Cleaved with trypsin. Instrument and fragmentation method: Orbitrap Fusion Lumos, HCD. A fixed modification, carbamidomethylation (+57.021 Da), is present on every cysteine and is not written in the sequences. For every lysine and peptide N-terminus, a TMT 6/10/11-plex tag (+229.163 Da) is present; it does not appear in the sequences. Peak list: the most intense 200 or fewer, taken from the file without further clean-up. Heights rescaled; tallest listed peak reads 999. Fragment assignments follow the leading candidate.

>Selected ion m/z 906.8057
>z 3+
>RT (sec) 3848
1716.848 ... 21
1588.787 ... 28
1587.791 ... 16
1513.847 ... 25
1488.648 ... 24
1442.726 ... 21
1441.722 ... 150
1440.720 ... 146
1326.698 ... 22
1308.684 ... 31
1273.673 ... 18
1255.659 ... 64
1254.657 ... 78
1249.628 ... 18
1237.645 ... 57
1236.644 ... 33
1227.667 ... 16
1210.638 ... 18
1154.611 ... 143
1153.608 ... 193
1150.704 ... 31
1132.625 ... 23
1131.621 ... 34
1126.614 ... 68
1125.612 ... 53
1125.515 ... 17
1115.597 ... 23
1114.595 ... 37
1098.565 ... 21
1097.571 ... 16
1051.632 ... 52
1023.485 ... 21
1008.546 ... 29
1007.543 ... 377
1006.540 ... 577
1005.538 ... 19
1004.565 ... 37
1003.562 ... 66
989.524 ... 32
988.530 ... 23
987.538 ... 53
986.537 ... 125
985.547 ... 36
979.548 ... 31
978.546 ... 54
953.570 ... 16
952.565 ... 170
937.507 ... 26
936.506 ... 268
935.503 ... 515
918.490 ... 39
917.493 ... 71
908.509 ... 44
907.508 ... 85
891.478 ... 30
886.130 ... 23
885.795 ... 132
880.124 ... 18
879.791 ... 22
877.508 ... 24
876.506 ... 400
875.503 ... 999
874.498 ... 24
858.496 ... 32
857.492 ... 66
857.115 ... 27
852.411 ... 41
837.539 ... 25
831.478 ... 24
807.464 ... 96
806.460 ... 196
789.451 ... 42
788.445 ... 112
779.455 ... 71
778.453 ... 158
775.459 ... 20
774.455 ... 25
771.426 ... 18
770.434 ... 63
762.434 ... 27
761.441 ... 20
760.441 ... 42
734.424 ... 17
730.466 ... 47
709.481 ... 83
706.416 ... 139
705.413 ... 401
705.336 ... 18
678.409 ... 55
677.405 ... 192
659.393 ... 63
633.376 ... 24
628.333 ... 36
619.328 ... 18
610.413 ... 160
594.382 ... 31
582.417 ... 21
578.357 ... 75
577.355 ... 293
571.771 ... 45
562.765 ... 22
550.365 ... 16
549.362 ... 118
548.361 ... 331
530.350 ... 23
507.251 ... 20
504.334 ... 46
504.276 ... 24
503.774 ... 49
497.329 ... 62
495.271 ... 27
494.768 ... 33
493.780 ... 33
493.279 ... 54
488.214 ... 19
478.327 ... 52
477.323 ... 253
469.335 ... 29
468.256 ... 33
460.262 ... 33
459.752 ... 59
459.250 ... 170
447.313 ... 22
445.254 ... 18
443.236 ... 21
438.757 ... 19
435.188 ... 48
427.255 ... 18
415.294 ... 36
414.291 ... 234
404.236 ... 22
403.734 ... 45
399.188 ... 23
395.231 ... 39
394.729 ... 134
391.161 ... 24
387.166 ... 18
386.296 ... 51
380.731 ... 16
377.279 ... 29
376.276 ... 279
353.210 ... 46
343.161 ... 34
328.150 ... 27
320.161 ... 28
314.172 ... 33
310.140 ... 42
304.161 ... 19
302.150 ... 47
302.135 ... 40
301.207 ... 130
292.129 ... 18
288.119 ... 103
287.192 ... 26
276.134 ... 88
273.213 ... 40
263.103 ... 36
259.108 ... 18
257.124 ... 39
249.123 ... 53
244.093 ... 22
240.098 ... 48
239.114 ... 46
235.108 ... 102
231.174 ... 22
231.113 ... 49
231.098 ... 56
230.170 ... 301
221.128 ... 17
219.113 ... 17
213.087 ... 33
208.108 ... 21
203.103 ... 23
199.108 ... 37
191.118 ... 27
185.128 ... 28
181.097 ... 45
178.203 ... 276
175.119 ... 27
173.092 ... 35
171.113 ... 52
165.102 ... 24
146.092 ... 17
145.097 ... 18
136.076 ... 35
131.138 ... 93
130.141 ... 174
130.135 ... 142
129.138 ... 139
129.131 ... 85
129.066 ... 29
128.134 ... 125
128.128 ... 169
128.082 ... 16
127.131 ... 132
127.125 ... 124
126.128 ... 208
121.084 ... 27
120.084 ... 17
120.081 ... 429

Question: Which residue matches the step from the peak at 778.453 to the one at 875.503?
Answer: They sit 97.050 apart, and that matches proline (P) (residue mass 97.053).

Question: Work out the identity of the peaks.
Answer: 376.276 is y1 +K, 477.323 is y2 +T, 548.361 is y3 +A, 677.405 is y4 +E, 778.453 is y5 +T, 875.503 is y6 +P, 1003.562 is y7 +Q, 1131.621 is y8 +Q, 301.207 is b1 +A, 414.291 is b2 +L, 577.355 is b3 +Y, 705.413 is b4 +Q, 806.460 is b5 +T, 935.503 is b6 +E, 1006.540 is b7 +A, 1153.608 is b8 +F, 1254.657 is b9 +T, 1440.720 is b11 +AD, 1587.791 is b12 +F, 530.350 is y3-H2O, 659.393 is y4-H2O, 760.441 is y5-H2O, 857.492 is y6-H2O, 985.547 is y7-H2O, 986.537 is y7-NH3, 493.279 is y7-H2O 2+, 1114.595 is y8-NH3, 788.445 is b5-H2O, 917.493 is b6-H2O, 1236.644 is b9-H2O, 273.213 is a1, 386.296 is a2, 907.508 is a6, 978.546 is a7, 1125.612 is a8, 145.097 is int(TA-CO), 171.113 is int(PT-CO), 173.092 is int(TA), 181.097 is int(PT-H2O), 191.118 is int(AF-CO), 199.108 is int(PT), 203.103 is int(TE-CO), 213.087 is int(TE-H2O), 219.113 is int(AF), 221.128 is int(FT-CO), 231.098 is int(TE), 231.113 is int(FT-H2O), 235.108 is int(DF-CO), 249.123 is int(FT), 257.124 is int(QQ), 263.103 is int(DF), 276.134 is int(FQ), 288.119 is int(TAD), 292.129 is int(YQ), 302.135 is int(TEA), 302.150 is int(AFT-H2O), 310.140 is int(PTE-H2O), 320.161 is int(AFT), 328.150 is int(PTE), 391.161 is int(DFQ), 399.188 is int(PTEA), 435.188 is int(FTAD), 120.081 is imm. F, 136.076 is imm. Y, 230.170 is tag ion, 126.128 is reporter, 127.125 is reporter, 127.131 is reporter, 128.128 is reporter, 128.134 is reporter, 129.131 is reporter, 129.138 is reporter, 130.135 is reporter, 130.141 is reporter, 131.138 is reporter, 121.084 is imm. F iso1, 231.174 is tag ion iso1, 377.279 is y1 iso1, 415.294 is b2 iso1, 478.327 is y2 iso1, 493.780 is y7-H2O 2+ iso1, 549.362 is y3 iso1, 550.365 is y3 iso2, 578.357 is b3 iso1, 678.409 is y4 iso1, 706.416 is b4 iso1, 761.441 is y5-H2O iso1, 779.455 is y5 iso1, 789.451 is b5-H2O iso1, 807.464 is b5 iso1, 858.496 is y6-H2O iso1, 876.506 is y6 iso1, 877.508 is y6 iso2, 908.509 is a6 iso1, 918.490 is b6-H2O iso1, 936.506 is b6 iso1, 937.507 is b6 iso2, 979.548 is a7 iso1, 987.538 is y7-NH3 iso1, 1004.565 is y7 iso1, 1007.543 is b7 iso1, 1008.546 is b7 iso2, 1115.597 is y8-NH3 iso1, 1126.614 is a8 iso1, 1132.625 is y8 iso1, 1154.611 is b8 iso1, 1255.659 is b9 iso1, 1441.722 is b11 iso1, 1442.726 is b11 iso2, 1588.787 is b12 iso1

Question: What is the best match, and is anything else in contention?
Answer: ALYQTEAFTADFQQPTEATK, probability 99%
Probably mixed in: GPLLVQDVVFTDEM[+15.9949]AHFDRER (3+), giving 175.119 is y1, 304.161 is y2, 460.262 is y3, 497.329 is b3, 610.413 is b4, 709.481 is b5, 837.539 is b6, 952.565 is b7, 1051.632 is b8, 1150.704 is b9, 1513.847 is b12